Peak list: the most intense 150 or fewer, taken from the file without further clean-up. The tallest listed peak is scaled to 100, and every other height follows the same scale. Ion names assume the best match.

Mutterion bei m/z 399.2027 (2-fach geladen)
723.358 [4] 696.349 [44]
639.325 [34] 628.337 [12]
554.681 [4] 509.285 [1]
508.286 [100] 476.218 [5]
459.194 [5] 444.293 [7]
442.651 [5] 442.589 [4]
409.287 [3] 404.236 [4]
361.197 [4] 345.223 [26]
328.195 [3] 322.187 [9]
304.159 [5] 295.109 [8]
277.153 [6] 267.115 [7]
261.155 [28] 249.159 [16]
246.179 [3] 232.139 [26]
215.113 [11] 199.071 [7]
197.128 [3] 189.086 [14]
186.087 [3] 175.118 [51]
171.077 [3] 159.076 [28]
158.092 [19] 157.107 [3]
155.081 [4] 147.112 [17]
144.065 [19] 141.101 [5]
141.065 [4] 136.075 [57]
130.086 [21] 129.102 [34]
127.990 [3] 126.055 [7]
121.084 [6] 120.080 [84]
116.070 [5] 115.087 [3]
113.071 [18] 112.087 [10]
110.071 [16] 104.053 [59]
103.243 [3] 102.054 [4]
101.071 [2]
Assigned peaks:
y1 175.118
y2 232.139
y3 345.223
y4 508.286
y5 639.325
y6 696.349
b2 159.076
y1-18 157.107
y1-17 158.092
y2-17 215.113
y3-17 328.195
b2-18 141.065
int. YI-28 249.159
int. MY-28 267.115
int. YI 277.153
int. MY 295.109
Imm-M 104.053
Imm-R-17 112.087
Imm-Y 136.075
y4 isotope 509.285
Best candidate: TGMYIGR (99%)
Mods: none | Monoisotopic mass: 796.3902 Da | Mass error: +0.9 ppm | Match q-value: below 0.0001 | Neutral mass: 796.391 Da | Order not fixed by the main ion series: none

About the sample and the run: The protease here was trypsin. MS used: Q Exactive.